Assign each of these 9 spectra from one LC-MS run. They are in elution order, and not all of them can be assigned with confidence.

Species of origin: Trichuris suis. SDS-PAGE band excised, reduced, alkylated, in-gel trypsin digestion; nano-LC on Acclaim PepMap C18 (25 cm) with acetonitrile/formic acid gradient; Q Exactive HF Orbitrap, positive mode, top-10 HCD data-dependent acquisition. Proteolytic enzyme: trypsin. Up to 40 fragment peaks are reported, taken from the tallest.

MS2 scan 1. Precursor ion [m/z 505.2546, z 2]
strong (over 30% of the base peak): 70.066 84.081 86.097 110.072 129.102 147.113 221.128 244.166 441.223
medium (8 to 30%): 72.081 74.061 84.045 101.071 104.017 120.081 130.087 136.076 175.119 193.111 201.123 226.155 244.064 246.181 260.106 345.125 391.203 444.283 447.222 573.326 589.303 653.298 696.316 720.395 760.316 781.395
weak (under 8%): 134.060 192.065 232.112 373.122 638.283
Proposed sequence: DIKEVM(ox)MK (confidence 35%); alternatively DIKEVMM(ox)K (confidence 20%); alternatively anything else (confidence 45%)
The site of the modification is ambiguous.
Ions assigned under the best match: {"72.081": "imm. V", "84.045": "imm. E-H2O", "84.081": "imm. K-NH3", "86.097": "imm. L/I", "129.102": "y1-H2O", "130.087": "y1-NH3", "147.113": "y1", "201.123": "a2", "391.203": "y6++", "589.303": "y5-CH4SO", "653.298": "y5", "781.395": "y6"}

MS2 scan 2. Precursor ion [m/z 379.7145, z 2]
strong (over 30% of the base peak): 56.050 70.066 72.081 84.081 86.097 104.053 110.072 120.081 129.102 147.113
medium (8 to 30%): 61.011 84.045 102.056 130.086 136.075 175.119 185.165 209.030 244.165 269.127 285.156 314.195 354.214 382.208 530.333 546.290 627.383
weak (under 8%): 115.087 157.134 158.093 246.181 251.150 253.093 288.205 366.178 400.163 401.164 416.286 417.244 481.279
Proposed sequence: MPNGLVK (confidence 95%)
Mods: none | Cleavages seen: 6 of 6
Ions assigned: {"70.066": "imm. P", "72.081": "imm. V", "84.081": "imm. K-NH3", "86.097": "imm. L/I", "104.053": "imm. M", "129.102": "y1-H2O", "130.086": "y1-NH3", "147.113": "y1", "246.181": "y2", "269.127": "int. PNG", "285.156": "int. NGL", "314.195": "y6++", "382.208": "int. PNGL", "400.163": "b4", "416.286": "y4", "481.279": "int. PNGLV", "530.333": "y5", "627.383": "y6"}

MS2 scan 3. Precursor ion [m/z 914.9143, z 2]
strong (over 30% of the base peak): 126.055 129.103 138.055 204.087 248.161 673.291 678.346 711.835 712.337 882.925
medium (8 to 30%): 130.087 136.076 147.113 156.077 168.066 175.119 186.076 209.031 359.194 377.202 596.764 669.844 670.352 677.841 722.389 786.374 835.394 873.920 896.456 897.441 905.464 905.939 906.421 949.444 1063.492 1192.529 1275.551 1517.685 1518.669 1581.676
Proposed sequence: TREGNDLYNEM(ox)IETK (confidence 90%)
Mods: oxidation on M11 | Cleavages seen: 8 of 14
Ions assigned: {"129.103": "y1-H2O", "130.087": "y1-NH3", "136.076": "imm. Y", "147.113": "y1", "248.161": "y2", "359.194": "y3-H2O", "377.202": "y3", "596.764": "b10++", "673.291": "b6", "786.374": "b7", "882.925": "precursor-CH4SO++", "906.421": "precursor-NH3++", "949.444": "b8", "1063.492": "b9", "1192.529": "b10", "1517.685": "b13-CH4SO", "1581.676": "b13"}

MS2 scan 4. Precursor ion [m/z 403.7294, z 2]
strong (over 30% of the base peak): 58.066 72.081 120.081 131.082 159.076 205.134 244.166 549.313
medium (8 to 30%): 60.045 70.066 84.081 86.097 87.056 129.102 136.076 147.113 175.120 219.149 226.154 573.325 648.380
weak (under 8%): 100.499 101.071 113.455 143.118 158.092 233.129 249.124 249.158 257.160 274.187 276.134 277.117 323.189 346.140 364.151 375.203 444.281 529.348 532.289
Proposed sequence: SAVFQVR (confidence 55%); alternatively anything else (confidence 45%)
Ions assigned: {"60.045": "a1", "72.081": "imm. V", "101.071": "imm. Q", "120.081": "imm. F", "131.082": "a2", "158.092": "y1-NH3", "159.076": "b2", "175.120": "y1", "257.160": "y2-NH3", "274.187": "y2", "276.134": "int. FQ", "375.203": "int. VFQ", "532.289": "y4-NH3", "549.313": "y4", "648.380": "y5"}

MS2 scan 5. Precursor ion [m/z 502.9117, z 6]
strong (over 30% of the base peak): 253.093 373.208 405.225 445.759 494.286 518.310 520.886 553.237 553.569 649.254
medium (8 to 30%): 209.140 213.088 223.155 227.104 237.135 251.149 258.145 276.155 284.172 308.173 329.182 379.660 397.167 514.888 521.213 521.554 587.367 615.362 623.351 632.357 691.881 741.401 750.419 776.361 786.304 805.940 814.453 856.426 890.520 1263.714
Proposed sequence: unknown

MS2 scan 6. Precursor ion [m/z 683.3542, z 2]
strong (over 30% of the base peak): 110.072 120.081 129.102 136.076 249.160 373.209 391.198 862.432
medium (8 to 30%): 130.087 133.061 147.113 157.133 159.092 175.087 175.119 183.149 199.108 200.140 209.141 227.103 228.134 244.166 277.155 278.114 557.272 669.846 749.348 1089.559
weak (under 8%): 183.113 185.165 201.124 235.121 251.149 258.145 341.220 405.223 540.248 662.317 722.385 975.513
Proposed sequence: VTVRSLEASM(ox)EK (confidence 35%); alternatively anything else (confidence 65%)
Ions assigned: {"129.102": "y1-H2O", "130.087": "y1-NH3", "147.113": "y1", "183.113": "b2-H2O", "201.124": "b2", "258.145": "y2-H2O"}

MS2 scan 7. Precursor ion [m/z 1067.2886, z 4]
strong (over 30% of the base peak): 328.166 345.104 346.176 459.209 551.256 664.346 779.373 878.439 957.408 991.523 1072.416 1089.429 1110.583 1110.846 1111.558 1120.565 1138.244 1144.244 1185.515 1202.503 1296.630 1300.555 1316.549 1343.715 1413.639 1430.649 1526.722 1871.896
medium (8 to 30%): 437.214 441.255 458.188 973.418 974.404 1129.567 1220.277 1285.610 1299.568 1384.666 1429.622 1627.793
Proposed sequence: unidentified

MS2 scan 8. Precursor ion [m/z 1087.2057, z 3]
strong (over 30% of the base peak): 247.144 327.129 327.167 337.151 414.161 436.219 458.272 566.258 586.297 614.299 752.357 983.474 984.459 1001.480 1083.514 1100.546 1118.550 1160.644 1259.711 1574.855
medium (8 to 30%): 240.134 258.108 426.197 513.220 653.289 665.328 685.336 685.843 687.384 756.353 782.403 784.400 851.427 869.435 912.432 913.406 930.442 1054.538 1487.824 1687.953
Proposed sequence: unassigned

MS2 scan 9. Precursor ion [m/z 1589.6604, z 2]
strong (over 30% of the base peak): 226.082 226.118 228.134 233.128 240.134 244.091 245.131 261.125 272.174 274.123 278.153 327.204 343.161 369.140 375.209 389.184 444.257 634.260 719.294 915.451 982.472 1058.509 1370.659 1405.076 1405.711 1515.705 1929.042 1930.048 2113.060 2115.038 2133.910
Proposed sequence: not identified